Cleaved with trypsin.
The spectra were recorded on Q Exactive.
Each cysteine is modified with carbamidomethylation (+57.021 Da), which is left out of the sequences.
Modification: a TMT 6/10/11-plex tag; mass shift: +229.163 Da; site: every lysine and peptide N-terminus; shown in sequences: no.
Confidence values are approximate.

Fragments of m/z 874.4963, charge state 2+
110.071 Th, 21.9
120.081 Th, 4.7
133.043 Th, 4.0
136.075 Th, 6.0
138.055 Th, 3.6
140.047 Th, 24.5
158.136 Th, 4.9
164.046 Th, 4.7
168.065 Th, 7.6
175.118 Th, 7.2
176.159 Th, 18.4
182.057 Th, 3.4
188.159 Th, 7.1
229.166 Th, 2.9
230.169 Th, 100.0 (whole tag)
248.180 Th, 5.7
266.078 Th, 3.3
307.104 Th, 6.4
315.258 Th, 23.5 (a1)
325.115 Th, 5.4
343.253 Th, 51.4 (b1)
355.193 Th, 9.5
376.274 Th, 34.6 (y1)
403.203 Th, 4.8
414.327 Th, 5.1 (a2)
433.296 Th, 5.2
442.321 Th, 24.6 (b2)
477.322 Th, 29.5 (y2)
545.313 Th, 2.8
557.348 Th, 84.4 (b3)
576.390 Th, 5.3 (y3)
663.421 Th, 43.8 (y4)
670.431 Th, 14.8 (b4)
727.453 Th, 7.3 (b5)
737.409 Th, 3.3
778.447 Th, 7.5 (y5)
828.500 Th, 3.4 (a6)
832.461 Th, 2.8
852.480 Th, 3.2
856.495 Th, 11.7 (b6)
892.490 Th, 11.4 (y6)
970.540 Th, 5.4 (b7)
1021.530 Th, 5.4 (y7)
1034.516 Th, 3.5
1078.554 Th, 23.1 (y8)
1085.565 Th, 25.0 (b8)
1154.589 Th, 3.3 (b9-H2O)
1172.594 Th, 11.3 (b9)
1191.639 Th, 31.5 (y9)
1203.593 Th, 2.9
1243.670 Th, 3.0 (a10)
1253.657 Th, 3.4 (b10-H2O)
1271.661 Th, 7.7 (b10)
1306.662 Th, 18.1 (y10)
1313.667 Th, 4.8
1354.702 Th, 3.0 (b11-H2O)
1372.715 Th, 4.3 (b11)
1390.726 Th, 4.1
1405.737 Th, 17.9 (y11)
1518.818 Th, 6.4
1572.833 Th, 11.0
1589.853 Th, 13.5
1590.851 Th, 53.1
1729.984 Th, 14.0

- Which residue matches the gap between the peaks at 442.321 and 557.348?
  Peak-to-peak difference 115.027; matches aspartate (D), residue mass 115.027.

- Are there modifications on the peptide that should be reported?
  No, there is none to report.

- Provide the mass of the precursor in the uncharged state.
  1746.978 Da, from (m/z − 1.00728) × 2.

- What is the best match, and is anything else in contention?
  LVDLGENDSVTK (confident)

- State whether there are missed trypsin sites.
  Zero.